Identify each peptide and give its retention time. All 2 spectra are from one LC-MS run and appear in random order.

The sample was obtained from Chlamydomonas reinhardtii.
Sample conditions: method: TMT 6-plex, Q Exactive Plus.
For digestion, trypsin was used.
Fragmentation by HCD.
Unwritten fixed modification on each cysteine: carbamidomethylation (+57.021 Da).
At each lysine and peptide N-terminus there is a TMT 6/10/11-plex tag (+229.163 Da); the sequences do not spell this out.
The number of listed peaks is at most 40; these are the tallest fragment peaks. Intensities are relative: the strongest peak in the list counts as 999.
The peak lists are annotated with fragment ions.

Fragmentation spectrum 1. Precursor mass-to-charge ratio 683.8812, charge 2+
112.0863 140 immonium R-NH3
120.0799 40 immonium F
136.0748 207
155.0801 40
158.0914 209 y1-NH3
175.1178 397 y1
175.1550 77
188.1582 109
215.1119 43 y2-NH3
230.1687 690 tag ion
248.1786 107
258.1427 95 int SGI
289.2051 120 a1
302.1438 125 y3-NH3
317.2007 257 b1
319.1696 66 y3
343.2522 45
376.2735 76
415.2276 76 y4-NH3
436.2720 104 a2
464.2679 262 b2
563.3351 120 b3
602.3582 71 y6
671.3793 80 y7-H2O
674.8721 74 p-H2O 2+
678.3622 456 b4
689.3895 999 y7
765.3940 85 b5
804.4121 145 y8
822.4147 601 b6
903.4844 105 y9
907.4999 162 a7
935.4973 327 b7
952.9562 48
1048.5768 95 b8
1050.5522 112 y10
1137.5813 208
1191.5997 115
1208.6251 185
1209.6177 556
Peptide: SFVDSGILSGR
Confidence in the match: very strong
Elution time: 187.4 minutes

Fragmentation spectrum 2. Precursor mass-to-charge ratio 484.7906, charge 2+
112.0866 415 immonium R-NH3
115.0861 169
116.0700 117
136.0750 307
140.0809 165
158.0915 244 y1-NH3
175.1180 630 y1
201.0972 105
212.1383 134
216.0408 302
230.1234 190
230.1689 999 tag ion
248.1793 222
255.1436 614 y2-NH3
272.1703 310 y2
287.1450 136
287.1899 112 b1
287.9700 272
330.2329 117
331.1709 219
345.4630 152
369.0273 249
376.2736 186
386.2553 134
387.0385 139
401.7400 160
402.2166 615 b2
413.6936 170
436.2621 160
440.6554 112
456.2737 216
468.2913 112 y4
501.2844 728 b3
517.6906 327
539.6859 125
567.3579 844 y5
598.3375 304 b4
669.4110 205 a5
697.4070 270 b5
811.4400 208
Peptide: GDVPVPR
Confidence in the match: very strong
Elution time: 100.8 minutes